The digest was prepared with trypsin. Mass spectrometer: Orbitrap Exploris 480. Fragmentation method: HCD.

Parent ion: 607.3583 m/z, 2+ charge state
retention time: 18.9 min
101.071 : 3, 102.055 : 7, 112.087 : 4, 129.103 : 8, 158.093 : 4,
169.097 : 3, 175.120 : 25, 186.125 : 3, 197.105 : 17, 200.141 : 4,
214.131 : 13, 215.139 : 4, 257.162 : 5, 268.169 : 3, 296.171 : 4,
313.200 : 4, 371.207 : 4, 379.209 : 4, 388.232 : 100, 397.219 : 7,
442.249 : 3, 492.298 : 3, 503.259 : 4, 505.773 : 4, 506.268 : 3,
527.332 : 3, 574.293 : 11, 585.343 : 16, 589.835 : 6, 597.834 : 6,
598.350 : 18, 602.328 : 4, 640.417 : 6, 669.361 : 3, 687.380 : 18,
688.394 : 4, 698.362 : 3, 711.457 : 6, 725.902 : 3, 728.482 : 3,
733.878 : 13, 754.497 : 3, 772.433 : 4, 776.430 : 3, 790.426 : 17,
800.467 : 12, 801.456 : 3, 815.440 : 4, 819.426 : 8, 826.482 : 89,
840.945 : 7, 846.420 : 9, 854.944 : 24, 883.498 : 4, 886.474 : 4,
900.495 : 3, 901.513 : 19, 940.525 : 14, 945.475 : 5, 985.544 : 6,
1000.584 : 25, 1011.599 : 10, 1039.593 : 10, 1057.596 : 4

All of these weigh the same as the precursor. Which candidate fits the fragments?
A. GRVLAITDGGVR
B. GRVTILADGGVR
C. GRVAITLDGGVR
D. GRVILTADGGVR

B - GRVTILADGGVR. The counts of b and y ions that match are 13 for A, 17 for B, 13 for C and 15 for D.

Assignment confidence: 99%
Peak identities: y1 = 175.120, y4 = 388.232, y5 = 503.259, y6 = 574.293, y7 = 687.380, y8 = 800.467, y9 = 901.513, y10 = 1000.584, b2 = 214.131, b3 = 313.200, b5 = 527.332, b6 = 640.417, b7 = 711.457, b8 = 826.482, b9 = 883.498, b10 = 940.525, b11 = 1039.593, y1-NH3 = 158.093, y2-NH3 = 257.162, y4-NH3 = 371.207, b2-NH3 = 197.105, b3-NH3 = 296.171, b4-NH3 = 397.219, a11 = 1011.599, parent-H2O++ = 598.350, int TI = 215.139, R-NH3 immonium = 112.087